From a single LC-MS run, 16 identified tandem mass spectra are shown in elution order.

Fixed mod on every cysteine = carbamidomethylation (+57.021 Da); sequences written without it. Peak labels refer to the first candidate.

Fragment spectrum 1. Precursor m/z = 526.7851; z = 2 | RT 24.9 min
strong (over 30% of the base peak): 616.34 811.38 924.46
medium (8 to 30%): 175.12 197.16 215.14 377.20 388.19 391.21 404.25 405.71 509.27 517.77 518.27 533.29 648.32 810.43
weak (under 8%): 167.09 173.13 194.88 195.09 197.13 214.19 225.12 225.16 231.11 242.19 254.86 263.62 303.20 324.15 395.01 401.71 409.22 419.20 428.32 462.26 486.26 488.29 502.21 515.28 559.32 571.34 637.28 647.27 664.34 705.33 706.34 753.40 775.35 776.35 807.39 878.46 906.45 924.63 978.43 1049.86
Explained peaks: 214.19 -> a2; 225.16 -> b2-NH3; 242.19 -> b2; 303.20 -> y3; 404.25 -> y4; 515.28 -> y5-H2O; 518.27 -> precursor-NH3^2; 533.29 -> y5; 648.32 -> y6; 807.39 -> b7; 811.38 -> y7; 878.46 -> a8; 906.45 -> b8; 924.46 -> y8
Sequence: KIYDETGVK - 99%

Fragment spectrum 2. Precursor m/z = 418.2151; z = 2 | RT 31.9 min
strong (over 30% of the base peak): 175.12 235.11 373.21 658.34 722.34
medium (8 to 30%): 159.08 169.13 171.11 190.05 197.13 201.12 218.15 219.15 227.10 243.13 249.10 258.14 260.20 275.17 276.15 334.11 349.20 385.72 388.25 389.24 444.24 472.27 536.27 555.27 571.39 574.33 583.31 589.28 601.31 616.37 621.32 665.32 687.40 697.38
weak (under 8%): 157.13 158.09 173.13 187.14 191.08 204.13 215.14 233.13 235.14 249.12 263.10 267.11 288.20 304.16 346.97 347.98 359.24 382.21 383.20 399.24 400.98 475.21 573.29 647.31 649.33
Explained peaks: 171.11 -> b2; 258.14 -> y2-H2O; 276.15 -> y2; 334.11 -> internal GEM[Oxidation]; 389.24 -> y3; 472.27 -> y4-CH4SO; 536.27 -> y4; 601.31 -> y5-CH4SO; 647.31 -> y5-H2O; 658.34 -> y6-CH4SO; 665.32 -> y5; 722.34 -> y6
Sequence: IGEM[Oxidation]IEK - 99%

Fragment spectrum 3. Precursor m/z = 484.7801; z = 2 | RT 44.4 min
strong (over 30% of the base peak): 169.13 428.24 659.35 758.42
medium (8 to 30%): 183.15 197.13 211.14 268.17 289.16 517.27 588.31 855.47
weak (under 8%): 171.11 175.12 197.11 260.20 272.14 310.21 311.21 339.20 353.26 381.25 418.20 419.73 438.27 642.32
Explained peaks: 169.13 -> internal PV-CO; 171.11 -> internal VA; 175.12 -> y1; 183.15 -> a2; 197.13 -> internal PV; 211.14 -> b2; 268.17 -> internal PVA; 272.14 -> y2-NH3; 289.16 -> y2; 310.21 -> b3; 339.20 -> internal PVAA; 353.26 -> a4; 381.25 -> b4; 418.20 -> y3; 419.73 -> y8-NH3^2; 428.24 -> y8^2; 438.27 -> internal PVAAV; 517.27 -> y4; 588.31 -> y5; 642.32 -> y6-NH3; 659.35 -> y6; 758.42 -> y7; 855.47 -> y8
Sequence: IPVAAVENR - 99%

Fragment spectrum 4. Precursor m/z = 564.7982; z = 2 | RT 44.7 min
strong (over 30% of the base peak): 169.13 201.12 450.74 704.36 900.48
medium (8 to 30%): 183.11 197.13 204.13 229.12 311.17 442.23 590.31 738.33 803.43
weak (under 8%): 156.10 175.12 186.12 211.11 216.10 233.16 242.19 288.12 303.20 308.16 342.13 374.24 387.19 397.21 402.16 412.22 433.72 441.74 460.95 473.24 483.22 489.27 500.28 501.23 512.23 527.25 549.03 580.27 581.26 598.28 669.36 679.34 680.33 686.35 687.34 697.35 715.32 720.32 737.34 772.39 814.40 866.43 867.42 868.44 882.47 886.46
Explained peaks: 169.13 -> internal VP-CO; 186.12 -> y2-H2O; 197.13 -> internal VP; 201.12 -> a2; 204.13 -> y2; 211.11 -> b2-H2O; 216.10 -> internal NT; 229.12 -> b2; 288.12 -> internal TDA; 303.20 -> y3; 308.16 -> b3-H2O; 311.17 -> internal PVN; 374.24 -> y4; 387.19 -> internal TDAV; 402.16 -> internal NTDA; 412.22 -> internal PVNT; 441.74 -> y9-H2O^2; 442.23 -> y9-NH3^2; 450.74 -> y9^2; 489.27 -> y5; 500.28 -> y10^2; 527.25 -> internal PVNTD; 590.31 -> y6; 598.28 -> internal PVNTDA; 686.35 -> y7-H2O; 687.34 -> y7-NH3; 704.36 -> y7; 737.34 -> b7-H2O; 738.33 -> b7-NH3; 803.43 -> y8; 882.47 -> y9-H2O; 900.48 -> y9
Sequence: EVPVNTDAVGK - 99%

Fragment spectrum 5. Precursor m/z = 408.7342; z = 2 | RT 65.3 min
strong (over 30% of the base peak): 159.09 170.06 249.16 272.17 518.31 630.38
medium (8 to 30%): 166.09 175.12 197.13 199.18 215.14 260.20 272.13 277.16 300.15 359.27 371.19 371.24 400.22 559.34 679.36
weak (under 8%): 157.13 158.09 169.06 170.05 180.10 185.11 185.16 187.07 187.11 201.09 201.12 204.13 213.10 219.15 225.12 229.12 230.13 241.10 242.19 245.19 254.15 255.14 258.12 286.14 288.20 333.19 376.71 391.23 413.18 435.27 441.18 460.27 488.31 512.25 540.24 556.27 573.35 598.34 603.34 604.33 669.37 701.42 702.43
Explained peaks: 159.09 -> immonium W; 230.13 -> a2; 242.19 -> y2-H2O; 258.12 -> b2; 260.20 -> y2; 272.13 -> internal AAE; 300.15 -> internal AEV; 359.27 -> y3; 371.19 -> internal AAEV; 400.22 -> precursor-NH3^2; 488.31 -> y4; 559.34 -> y5; 630.38 -> y6
Sequence: WAAEVLK - 99%

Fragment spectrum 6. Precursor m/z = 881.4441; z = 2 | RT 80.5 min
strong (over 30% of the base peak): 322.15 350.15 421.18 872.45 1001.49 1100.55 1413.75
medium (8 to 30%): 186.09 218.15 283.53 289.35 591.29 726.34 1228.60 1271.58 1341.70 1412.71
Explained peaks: 218.15 -> y2; 322.15 -> a2; 350.15 -> b2; 421.18 -> b3; 872.45 -> y8; 1001.49 -> y9; 1100.55 -> y10; 1228.60 -> y11; 1341.70 -> y12
Sequence: WYALQVEPGKENEAK - 99%

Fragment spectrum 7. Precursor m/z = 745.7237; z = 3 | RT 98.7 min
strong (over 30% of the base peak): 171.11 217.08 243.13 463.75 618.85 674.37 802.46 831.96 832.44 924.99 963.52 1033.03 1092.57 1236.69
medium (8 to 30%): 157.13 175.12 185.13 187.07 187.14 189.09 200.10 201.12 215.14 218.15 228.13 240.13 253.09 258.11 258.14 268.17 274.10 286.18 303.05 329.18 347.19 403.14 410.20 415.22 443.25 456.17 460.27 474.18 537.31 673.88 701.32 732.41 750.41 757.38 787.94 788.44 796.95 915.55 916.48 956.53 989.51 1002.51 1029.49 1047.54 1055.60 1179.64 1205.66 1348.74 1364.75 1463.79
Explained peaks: 157.13 -> internal AL-CO; 171.11 -> b2; 185.13 -> internal AL; 187.07 -> internal EG; 189.09 -> internal SE-CO; 200.10 -> internal AQ; 201.12 -> y2-NH3; 215.14 -> internal IE-CO; 217.08 -> internal SE; 218.15 -> y2; 228.13 -> internal QV; 240.13 -> b3-H2O; 243.13 -> internal IE; 258.11 -> internal GEA; 258.14 -> b3; 274.10 -> internal SEG; 329.18 -> y3-H2O; 347.19 -> y3; 403.14 -> internal SEGE; 443.25 -> y4-NH3; 460.27 -> y4; 618.85 -> y12^2; 673.88 -> y13-H2O^2; 674.37 -> y13-NH3^2; 732.41 -> y14^2; 787.94 -> y15-NH3^2; 788.44 -> y15-NH3^2 M+1; 802.46 -> y8; 831.96 -> y16^2; 915.55 -> y9; 916.48 -> y18-NH3^2; 924.99 -> y18^2; 989.51 -> y19^2; 1033.03 -> y20^2; 1236.69 -> y12; 1364.75 -> y13
Sequence: AVSEGEAQVQPSHISAALIEAK - 99%

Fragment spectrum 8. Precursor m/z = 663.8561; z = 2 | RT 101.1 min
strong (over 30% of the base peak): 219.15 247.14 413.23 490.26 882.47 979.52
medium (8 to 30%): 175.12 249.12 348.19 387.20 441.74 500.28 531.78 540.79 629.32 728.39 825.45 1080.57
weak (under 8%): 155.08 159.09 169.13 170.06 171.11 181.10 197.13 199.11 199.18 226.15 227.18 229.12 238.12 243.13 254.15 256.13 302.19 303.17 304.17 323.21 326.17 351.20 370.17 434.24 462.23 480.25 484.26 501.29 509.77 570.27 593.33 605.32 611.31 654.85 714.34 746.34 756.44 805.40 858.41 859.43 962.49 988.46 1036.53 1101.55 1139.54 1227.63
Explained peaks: 155.08 -> internal PG; 169.13 -> internal PV-CO; 171.11 -> internal TP-CO; 175.12 -> y1; 181.10 -> internal TP-H2O; 197.13 -> internal PV; 199.11 -> internal TP; 219.15 -> a2; 229.12 -> internal VE; 238.12 -> internal TPG-H2O; 243.13 -> internal EI; 247.14 -> b2; 249.12 -> internal FT; 254.15 -> internal GPV; 256.13 -> internal TPG; 326.17 -> internal PVE; 348.19 -> b3; 351.20 -> internal PGPV; 370.17 -> y3-NH3; 387.20 -> y3; 413.23 -> y7^2; 441.74 -> y8^2; 480.25 -> internal PGPVE; 484.26 -> b5-H2O; 490.26 -> y9^2; 500.28 -> y4; 531.78 -> y10-H2O^2; 540.79 -> y10^2; 593.33 -> internal PGPVEI; 605.32 -> y11-H2O^2; 611.31 -> y5-H2O; 629.32 -> y5; 654.85 -> precursor-H2O^2; 728.39 -> y6; 825.45 -> y7; 882.47 -> y8; 962.49 -> y9-NH3; 979.52 -> y9; 1080.57 -> y10; 1227.63 -> y11
Sequence: VFTPGPVEIPDR - 99%

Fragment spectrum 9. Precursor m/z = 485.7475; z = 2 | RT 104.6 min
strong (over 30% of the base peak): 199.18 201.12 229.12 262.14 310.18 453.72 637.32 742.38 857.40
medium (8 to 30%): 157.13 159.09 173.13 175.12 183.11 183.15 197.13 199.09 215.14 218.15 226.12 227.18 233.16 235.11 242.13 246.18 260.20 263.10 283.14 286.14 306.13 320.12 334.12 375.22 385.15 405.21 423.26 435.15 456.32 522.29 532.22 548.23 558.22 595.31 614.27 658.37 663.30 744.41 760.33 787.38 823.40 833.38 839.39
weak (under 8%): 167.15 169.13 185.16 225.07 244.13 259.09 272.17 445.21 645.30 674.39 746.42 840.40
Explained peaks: 201.12 -> a2; 229.12 -> b2; 286.14 -> internal GDI; 310.18 -> y2; 320.12 -> internal DFG; 423.26 -> y3; 435.15 -> internal DFGD; 548.23 -> b5; 595.31 -> y5; 742.38 -> y6; 839.39 -> y7-H2O; 857.40 -> y7
Sequence: IDFGDIYK - 99%
Probably co-isolated: M[Oxidation]WDFLDK (2+, m/z 485.72): 262.14 -> y2; 334.12 -> b2; 375.22 -> y3; 522.29 -> y4; 637.32 -> y5; 823.40 -> y6

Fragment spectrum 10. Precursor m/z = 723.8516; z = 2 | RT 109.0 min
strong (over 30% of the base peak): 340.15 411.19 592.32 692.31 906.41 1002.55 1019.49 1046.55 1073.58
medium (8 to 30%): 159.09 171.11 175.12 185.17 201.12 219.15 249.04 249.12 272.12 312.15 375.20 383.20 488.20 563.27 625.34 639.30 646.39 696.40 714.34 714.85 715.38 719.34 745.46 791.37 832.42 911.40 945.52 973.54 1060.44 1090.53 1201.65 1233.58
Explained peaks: 171.11 -> internal VA; 340.15 -> b3-NH3; 411.19 -> b4-NH3; 563.27 -> y5; 639.30 -> b6-NH3; 692.31 -> y6; 714.85 -> precursor-H2O^2; 791.37 -> y7; 906.41 -> y8; 1019.49 -> y9; 1090.53 -> y10
Sequence: QEVALDVESEAEK - 99%

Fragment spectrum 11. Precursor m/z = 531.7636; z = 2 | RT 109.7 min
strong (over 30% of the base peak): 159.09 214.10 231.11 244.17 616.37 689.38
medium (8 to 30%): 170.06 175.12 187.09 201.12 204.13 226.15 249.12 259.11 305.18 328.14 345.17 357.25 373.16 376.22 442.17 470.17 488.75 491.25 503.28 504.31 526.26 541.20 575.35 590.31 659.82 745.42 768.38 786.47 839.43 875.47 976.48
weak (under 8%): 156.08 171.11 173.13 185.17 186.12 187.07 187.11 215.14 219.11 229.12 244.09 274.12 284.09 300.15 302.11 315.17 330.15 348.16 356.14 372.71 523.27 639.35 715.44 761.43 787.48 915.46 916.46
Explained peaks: 159.09 -> immonium W; 187.07 -> b2; 226.15 -> y2-H2O; 244.17 -> y2; 284.09 -> b3-H2O; 357.25 -> y3; 372.71 -> y6-NH3^2; 470.17 -> b4-H2O; 504.31 -> y4; 541.20 -> b5-H2O; 575.35 -> y5; 761.43 -> y6; 915.46 -> y8-H2O; 916.46 -> y8-NH3
Sequence: EGDWAFIPK - 90%
Probably co-isolated: WWVVDATGK (2+, m/z 531.27): 204.13 -> y2; 305.18 -> y3; 373.16 -> b2; 376.22 -> y4; 491.25 -> y5; 590.31 -> y6; 689.38 -> y7

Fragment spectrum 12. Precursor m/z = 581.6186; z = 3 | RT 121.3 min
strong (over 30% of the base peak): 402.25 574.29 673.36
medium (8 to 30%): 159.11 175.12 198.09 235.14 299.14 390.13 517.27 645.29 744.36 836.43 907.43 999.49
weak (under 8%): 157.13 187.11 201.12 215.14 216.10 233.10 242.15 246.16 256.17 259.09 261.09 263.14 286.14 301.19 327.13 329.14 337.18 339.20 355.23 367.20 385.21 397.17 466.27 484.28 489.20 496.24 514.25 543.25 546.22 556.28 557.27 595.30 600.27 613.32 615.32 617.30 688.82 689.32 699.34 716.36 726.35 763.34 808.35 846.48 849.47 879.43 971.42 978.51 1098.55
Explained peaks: 175.12 -> y1; 233.10 -> a2; 235.14 -> internal VY-CO; 246.16 -> y2; 256.17 -> internal VGV; 259.09 -> internal EE; 261.09 -> b2; 263.14 -> internal VY; 286.14 -> internal EVG; 299.14 -> internal YY-CO; 327.13 -> internal YY; 329.14 -> internal VGDG; 337.18 -> y7^2; 355.23 -> internal VGVV; 385.21 -> internal EVGV; 390.13 -> b3; 402.25 -> y4; 489.20 -> b4; 517.27 -> y5; 546.22 -> b5; 556.28 -> y6-H2O; 557.27 -> y6-NH3; 574.29 -> y6; 617.30 -> a6; 645.29 -> b6; 673.36 -> y7; 716.36 -> a7; 726.35 -> b7-H2O; 744.36 -> b7; 836.43 -> y8; 879.43 -> a8; 907.43 -> b8; 999.49 -> y9; 1098.55 -> y10
Sequence: MEEVGVVYYVGDGVAR - 99%

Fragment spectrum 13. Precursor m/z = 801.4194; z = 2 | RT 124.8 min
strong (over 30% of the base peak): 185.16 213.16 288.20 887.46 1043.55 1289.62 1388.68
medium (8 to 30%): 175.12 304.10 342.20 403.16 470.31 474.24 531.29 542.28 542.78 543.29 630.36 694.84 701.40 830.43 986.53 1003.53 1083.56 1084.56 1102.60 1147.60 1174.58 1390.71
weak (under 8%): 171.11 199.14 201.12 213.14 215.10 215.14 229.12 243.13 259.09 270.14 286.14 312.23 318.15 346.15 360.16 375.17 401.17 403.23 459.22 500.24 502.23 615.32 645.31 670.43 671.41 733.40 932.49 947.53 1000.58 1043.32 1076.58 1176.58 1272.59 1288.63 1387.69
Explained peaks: 175.12 -> y1; 215.10 -> b2; 401.17 -> b4; 500.24 -> b5; 502.23 -> y5-NH3; 543.29 -> y11-NH3^2; 615.32 -> y6-NH3; 733.40 -> y7; 932.49 -> y9; 1003.53 -> y10; 1083.56 -> b11; 1102.60 -> y11
Sequence: VDGEVVAQATLMAAAR - 90%

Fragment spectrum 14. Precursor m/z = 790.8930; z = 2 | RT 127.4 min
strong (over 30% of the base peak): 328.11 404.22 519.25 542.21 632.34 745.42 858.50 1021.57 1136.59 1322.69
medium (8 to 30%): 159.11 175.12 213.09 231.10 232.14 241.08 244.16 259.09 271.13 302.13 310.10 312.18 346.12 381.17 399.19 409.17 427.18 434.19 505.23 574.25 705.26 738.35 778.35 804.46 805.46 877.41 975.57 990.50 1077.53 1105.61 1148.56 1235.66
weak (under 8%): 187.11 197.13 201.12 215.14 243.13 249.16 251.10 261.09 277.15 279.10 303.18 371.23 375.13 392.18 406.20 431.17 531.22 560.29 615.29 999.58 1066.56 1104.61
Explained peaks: 159.11 -> internal SV-CO; 175.12 -> y1; 187.11 -> internal SV; 231.10 -> a2; 232.14 -> y2; 241.08 -> b2-H2O; 249.16 -> internal YL-CO; 251.10 -> internal DY-CO; 259.09 -> b2; 277.15 -> internal YL; 279.10 -> internal DY; 302.13 -> internal SVD; 303.18 -> y3; 328.11 -> b3-H2O; 346.12 -> b3; 392.18 -> internal DYL; 404.22 -> y4; 427.18 -> b4-H2O; 431.17 -> internal ESVD; 519.25 -> y5; 542.21 -> b5-H2O; 560.29 -> y10-NH3^2; 632.34 -> y6; 745.42 -> y7; 858.50 -> y8; 1021.57 -> y9; 1136.59 -> y10; 1235.66 -> y11; 1322.69 -> y12
Sequence: EESVDYLLLDTAGR - 99%

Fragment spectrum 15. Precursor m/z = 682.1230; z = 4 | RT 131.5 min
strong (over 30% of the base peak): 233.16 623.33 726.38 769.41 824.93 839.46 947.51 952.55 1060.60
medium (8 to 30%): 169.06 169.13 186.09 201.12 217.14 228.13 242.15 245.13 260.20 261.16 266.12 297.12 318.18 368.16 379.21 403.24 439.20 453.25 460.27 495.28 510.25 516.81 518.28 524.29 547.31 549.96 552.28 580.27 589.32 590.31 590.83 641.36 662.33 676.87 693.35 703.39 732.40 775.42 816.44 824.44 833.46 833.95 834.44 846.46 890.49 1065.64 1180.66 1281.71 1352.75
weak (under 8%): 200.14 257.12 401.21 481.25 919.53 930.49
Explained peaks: 186.09 -> internal QG; 217.14 -> a2; 228.13 -> internal LGG; 242.15 -> internal IQ; 245.13 -> b2; 257.12 -> internal GQA; 260.20 -> y2; 266.12 -> internal HQ; 379.21 -> internal IHQ; 495.28 -> b4; 510.25 -> internal MIHQ; 518.28 -> y4; 589.32 -> y5; 590.83 -> y10^2; 623.33 -> b5; 641.36 -> y11^2; 676.87 -> y12^2; 726.38 -> y6; 769.41 -> y14^2; 816.44 -> b7-NH3; 824.44 -> y15-H2O^2; 824.93 -> y15-NH3^2; 839.46 -> y7; 890.49 -> b8; 930.49 -> b9-NH3; 947.51 -> b9; 952.55 -> y8; 1060.60 -> b10; 1180.66 -> y10; 1281.71 -> y11; 1352.75 -> y12
Sequence: IMIHQPLGGIQGQATDIIIHAEEIK - 99%
Probably co-isolated: FLGGTFVASGGTTALDSAIEK (3+, m/z 681.35): 261.16 -> b2; 318.18 -> b3; 547.31 -> y5; 662.33 -> y6; 775.42 -> y7; 846.46 -> y8

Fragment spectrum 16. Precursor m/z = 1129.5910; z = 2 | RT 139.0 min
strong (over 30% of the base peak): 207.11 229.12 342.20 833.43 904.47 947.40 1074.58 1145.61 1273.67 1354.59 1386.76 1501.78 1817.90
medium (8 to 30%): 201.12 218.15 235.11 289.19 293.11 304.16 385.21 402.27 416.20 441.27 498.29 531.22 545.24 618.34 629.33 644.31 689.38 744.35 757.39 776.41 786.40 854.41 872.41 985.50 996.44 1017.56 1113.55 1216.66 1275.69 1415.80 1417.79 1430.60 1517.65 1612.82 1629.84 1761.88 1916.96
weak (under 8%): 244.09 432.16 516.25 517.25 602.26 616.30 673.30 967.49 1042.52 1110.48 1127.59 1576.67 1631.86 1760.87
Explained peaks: 201.12 -> a2; 218.15 -> y2; 229.12 -> b2; 244.09 -> internal QD; 289.19 -> y3; 342.20 -> b3; 385.21 -> internal EIAA; 402.27 -> y4; 416.20 -> internal VGMQ; 432.16 -> internal GMQD; 441.27 -> b4; 498.29 -> b5; 618.34 -> y6; 629.33 -> b6; 689.38 -> y7; 757.39 -> b7; 776.41 -> y8; 833.43 -> y9; 854.41 -> b8-H2O; 872.41 -> b8; 904.47 -> y10; 967.49 -> b9-H2O; 985.50 -> b9; 1017.56 -> y11; 1042.52 -> b10; 1074.58 -> y12; 1145.61 -> y13; 1216.66 -> y14; 1273.67 -> y15; 1386.76 -> y16; 1501.78 -> y17; 1612.82 -> y18-NH3; 1629.84 -> y18; 1760.87 -> y19; 1761.88 -> y19 M+1; 1817.90 -> y20; 1916.96 -> y21
Sequence: DLIVGMQDLGAAGLAGSASEIAAK - 99%

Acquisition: This one is from Aquifex aeolicus. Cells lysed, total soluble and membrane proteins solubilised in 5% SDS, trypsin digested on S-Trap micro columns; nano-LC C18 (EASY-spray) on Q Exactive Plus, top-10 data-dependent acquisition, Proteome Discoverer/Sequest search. The sample: strain: VF5; material: cells; medium: SME mineral medium with thiosulfate under H2/CO2; time: late exponential phase; extract: total protein extract (5% SDS), S-Trap digestion. Digestion was done with trypsin. For these spectra the fragmentation method was HCD.